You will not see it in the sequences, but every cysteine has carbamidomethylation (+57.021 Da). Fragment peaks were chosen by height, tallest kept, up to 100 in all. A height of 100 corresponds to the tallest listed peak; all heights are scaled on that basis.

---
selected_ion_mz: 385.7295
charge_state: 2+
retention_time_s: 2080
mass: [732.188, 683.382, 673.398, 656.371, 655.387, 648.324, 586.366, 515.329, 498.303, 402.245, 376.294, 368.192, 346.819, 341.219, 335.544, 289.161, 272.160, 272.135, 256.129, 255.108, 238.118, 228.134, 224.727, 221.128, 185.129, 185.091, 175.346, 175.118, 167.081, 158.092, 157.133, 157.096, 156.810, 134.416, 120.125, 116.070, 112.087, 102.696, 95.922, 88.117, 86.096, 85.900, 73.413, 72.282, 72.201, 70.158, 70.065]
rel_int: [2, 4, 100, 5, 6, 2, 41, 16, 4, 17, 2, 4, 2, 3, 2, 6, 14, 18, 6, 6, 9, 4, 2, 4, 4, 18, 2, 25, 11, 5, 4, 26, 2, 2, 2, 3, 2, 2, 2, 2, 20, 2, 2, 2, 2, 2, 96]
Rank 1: PSAIINR
Assignment confidence: firm
PTMs: none; Theoretical neutral mass: 769.4446 Da; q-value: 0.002; Observed mass: 769.444 Da; Residues the ladder does not order: none
Matched peaks: {"673.398": "y(6)", "70.065": "imm(P)", "586.366": "y(5)", "157.096": "a(2)", "175.118": "y(1)", "86.096": "imm(L/I)", "185.091": "b(2)", "272.135": "y(2)-NH3", "402.245": "y(3)", "515.329": "y(4)", "272.160": "internal SAI", "167.081": "b(2)-H2O", "238.118": "b(3)-H2O", "256.129": "b(3)", "655.387": "y(6)-H2O", "289.161": "y(2)", "656.371": "y(6)-NH3", "158.092": "y(1)-NH3", "185.129": "internal AI", "228.134": "a(3)", "498.303": "y(4)-NH3", "157.133": "internal AI-CO", "341.219": "internal IIN", "112.087": "imm(R-NH3)"}

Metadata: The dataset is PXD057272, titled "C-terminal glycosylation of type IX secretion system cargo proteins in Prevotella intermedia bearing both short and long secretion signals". The origin of the sample is Prevotella intermedia ATCC 25611 = DSM 20706. Sample conditions: strain: ATCC 25611; medium: brain-heart infusion and tryptic soy broth with hemin, vitamin K and cysteine; time: 24 h growth. Proteins were subjected to digestion with trypsin. The mass spectrometer was Orbitrap Fusion Lumos.